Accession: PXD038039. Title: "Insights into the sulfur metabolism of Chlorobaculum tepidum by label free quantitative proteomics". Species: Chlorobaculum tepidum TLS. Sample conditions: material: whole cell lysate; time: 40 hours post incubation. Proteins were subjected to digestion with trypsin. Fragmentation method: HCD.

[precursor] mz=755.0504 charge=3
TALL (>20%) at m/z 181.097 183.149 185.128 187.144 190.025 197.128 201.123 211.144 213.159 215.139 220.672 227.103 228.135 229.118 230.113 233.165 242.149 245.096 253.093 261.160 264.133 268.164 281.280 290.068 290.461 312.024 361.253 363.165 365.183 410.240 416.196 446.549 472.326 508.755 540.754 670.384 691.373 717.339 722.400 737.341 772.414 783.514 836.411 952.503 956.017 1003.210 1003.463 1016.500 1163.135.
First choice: LAGLLNNMVASVPM(ox)VMNAVM(ox)R, tentative / LAGLLNNMVASVPM(ox)VM(ox)NAVMR, doubtful
These differ only in where the modification sits.
From protein: Large ribosomal subunit protein uL10 (rplJ, Q8KG17); Precursor neutral mass: 2262.129 Da
Peak assignments (top candidate): y6 737.341; y7 836.411; y9(2+) 540.754; b2 185.128; b3 242.149; y7-CH4SO 772.414; y9-CH4SO 1016.500; y9-CH4SO(2+) 508.755